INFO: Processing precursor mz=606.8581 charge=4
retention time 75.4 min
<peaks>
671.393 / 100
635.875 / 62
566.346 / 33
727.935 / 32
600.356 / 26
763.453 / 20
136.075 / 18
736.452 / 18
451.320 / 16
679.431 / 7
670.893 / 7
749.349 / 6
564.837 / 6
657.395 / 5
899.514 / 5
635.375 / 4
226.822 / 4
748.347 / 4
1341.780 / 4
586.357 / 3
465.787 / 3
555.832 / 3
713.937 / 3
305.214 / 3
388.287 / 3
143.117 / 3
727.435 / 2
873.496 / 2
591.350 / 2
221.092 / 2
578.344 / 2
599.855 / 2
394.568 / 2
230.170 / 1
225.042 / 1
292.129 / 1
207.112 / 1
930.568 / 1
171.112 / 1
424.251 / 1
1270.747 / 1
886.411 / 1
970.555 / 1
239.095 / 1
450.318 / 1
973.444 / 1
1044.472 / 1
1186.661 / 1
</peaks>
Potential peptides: {"[TMTpro]-RIINEPTAAALAYGLDK[TMTpro]": "high"}
PTMs: a TMTpro tag on the N-terminus and a TMTpro tag on K17
Formula: C97[13C]14H184N24[15N]4O31
Calculated mass: 2423.4033 Da
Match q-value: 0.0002
Ions assigned: {"671.393": "b10++", "635.875": "b9++", "566.346": "y2", "727.935": "b11++", "600.356": "b8++", "763.453": "b12++", "136.075": "immonium Y", "736.452": "y4", "451.320": "y1", "679.431": "y3", "564.837": "b7++", "899.514": "y5", "1341.780": "b10", "465.787": "b5++", "555.832": "b7-H2O++", "305.214": "tag ion", "143.117": "int(GL-CO)", "873.496": "b14++", "591.350": "b8-H2O++", "221.092": "int(YG)", "292.129": "int(AYG)", "930.568": "b5", "171.112": "int(GL)", "1270.747": "b9", "970.555": "y6"}

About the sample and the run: The sample was digested using trypsin. Source instrument: Orbitrap Fusion Lumos.